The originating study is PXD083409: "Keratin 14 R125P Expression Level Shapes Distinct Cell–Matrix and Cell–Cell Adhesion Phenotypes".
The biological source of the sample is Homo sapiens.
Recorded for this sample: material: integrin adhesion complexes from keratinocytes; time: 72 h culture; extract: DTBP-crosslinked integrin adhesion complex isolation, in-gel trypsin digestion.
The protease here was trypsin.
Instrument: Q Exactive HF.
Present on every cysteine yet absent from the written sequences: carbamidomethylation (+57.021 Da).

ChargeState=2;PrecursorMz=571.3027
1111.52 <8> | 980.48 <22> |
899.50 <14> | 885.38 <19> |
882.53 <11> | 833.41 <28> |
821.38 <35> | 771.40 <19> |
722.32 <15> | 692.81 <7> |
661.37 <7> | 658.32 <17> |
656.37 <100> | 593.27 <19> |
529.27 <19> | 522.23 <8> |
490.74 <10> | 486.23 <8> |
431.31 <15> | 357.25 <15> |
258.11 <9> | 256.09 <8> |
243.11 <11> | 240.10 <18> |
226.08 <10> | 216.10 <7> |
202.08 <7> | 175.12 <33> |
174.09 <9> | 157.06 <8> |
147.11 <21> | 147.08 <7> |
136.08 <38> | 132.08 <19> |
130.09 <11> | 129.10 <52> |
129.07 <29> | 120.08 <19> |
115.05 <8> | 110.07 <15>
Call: NQKDPGVLDR
How sure: 90%
Modified residues: none; Formula: C47H80N16O17; Calculated monoisotopic mass: 1140.5887 Da; Mass error: +1.8 ppm; Explained intensity: 27%; Bond coverage: 4 of 9; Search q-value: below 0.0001; Protein: Protein S100-A11 (S100A11, P31949); Protein positions: 53-62; Species: Homo sapiens; Observed mass: 1140.591 Da; Residues the ladder does not order: N1-Q2, P5-D9
Fragment assignments:
175.12	y1 +R
656.37	y6
771.40	y7 +D
899.50	y8 +K
243.11	b2 +NQ
486.23	b4 +KD
226.08	b2-NH3